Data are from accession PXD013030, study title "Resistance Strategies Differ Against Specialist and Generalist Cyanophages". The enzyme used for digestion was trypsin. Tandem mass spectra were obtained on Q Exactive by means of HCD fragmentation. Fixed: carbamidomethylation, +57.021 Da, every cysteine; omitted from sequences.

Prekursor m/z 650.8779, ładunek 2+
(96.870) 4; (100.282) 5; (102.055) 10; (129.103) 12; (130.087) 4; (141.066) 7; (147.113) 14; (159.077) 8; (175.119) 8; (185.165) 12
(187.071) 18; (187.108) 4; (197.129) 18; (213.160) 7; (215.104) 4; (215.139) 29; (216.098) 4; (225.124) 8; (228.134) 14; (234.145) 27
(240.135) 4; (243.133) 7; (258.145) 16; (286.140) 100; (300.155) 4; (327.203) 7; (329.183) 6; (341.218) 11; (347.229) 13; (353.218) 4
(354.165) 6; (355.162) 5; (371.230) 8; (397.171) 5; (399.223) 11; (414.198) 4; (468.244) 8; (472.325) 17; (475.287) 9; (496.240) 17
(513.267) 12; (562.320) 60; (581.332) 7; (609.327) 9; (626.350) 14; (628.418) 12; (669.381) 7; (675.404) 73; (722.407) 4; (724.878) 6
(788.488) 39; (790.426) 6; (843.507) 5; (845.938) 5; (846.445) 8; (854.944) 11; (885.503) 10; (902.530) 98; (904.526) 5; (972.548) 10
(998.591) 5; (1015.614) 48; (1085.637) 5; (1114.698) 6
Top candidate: ADVLNLLSQLSK, firm
PTMs: none
Formula: C57H101N15O19
Theoretical neutral mass: 1299.7398 Da
Precursor error: +1.1 ppm
Cleavages seen: 10 of 11
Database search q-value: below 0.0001
Stretches of unproven order: A1-D2
Fragment assignments: y1-H2O at 129.103, y1-NH3 at 130.087, y1 at 147.113, a2 at 159.077, int VL-CO at 185.165, b2 at 187.071, int DV-CO at 187.108, int VL at 213.160, int DV at 215.104, int SQ at 216.098, int LN at 228.134, y2 at 234.145, a3 at 258.145, b3 at 286.140, int VLN at 327.203, int LSQ at 329.183, int LNL at 341.218, y3 at 347.229, a4 at 371.230, b4 at 399.223, y4 at 475.287, b5-NH3 at 496.240, b5 at 513.267, y5 at 562.320, b6-NH3 at 609.327, b6 at 626.350, y6 at 675.404, b7-NH3 at 722.407, y7 at 788.488, y8-NH3 at 885.503, y8 at 902.530, y9-NH3 at 998.591, y9 at 1015.614
Probably mixed in: EIELEDHIENTGVALIR (3+, m/z 651.01): y1 at 175.119, b2 at 243.133, y4 at 472.325, y6 at 628.418, y8 at 843.507, y9 at 972.548, y10 at 1085.637